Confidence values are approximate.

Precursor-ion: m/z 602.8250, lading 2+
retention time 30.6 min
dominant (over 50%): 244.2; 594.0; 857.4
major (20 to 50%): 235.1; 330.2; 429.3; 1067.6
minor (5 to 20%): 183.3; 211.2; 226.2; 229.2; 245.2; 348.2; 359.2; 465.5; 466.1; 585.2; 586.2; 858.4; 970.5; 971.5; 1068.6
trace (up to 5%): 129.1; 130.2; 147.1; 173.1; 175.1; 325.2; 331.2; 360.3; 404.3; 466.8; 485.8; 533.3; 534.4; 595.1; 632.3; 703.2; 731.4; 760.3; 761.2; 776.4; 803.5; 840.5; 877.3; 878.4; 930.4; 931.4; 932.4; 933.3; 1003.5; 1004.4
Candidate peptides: {"HPIPGAVESAAR": 0.99}
Formula: C52H85N17O16; Explained intensity: 67%; Bonds covered: 8 of 11; Protein match: Multifunctional protein CAD (cad, A0A8M3AL15); Location: 2057-2068; Species: Danio rerio; Residues whose order the peaks leave open: G5-A6, S9-A11
Peak identities:
| m/z | ion |
|---|---|
| 175.1 | y1 |
| 404.3 | y4 |
| 533.3 | y5 |
| 632.3 | y6 |
| 760.3 | y8 |
| 857.4 | y9 |
| 429.3 | y9++ |
| 970.5 | y10 |
| 485.8 | y10++ |
| 1067.6 | y11 |
| 534.4 | y11++ |
| 235.1 | b2 |
| 348.2 | b3 |
| 229.2 | y2-NH3 |
| 840.5 | y9-NH3 |
| 330.2 | b3-H2O |
| 931.4 | a10 |
| 594.0 | prec-H2O++ |
| 761.2 | y8 iso1 |
| 858.4 | y9 iso1 |
| 971.5 | y10 iso1 |
| 1068.6 | y11 iso1 |

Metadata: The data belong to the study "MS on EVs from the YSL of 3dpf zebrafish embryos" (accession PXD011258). Sampled organism(s): Danio rerio. Recorded for this sample: material: extracellular vesicles. Enzymatic digestion was performed using trypsin. Tandem mass spectra were obtained on LTQ Orbitrap by means of HCD fragmentation. The fragment scans are low resolution (about ±0.5 m/z).